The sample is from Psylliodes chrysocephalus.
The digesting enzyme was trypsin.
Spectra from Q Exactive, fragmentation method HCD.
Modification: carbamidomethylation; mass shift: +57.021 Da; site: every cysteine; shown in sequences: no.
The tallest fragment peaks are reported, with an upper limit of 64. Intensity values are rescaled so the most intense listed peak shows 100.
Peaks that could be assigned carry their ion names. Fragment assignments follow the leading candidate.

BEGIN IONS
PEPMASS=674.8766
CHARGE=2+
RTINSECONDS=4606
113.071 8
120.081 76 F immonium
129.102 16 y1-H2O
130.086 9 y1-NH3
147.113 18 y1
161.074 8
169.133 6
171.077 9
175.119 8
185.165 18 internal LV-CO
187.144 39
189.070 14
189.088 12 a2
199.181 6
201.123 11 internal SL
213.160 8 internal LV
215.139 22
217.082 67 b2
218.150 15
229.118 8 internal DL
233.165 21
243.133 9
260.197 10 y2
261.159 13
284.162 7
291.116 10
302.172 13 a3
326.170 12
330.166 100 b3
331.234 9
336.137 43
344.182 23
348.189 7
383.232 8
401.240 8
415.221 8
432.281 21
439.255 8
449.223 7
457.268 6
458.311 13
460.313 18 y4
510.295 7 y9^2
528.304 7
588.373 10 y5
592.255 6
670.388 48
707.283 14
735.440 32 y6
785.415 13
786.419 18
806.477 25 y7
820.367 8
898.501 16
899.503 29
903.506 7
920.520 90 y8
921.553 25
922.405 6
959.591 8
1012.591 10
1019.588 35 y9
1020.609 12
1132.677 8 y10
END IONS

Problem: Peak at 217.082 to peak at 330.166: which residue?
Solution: A gap of 113.084 fits leucine or isoleucine (L/I), residue mass 113.084.

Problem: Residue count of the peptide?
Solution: Residues: 12.

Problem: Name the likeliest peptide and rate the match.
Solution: TDLVNAFQSLLK (confidence 99%)

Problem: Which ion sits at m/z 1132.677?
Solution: Peak m/z 1132.677 -> y10: the last 10 residues (LVNAFQSLLK), charge 1+.

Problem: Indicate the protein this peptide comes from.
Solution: Protein phosphatase PP2A regulatory subunit A (PSYICH_LOCUS15437, A0A9P0D5U4), residues 283 to 294.

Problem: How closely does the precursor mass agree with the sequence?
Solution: Calculated m/z 674.8772 implies an error of -0.9 ppm.

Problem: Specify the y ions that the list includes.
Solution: y1, y2, y4, y5, y6, y7, y8, y9 and y10.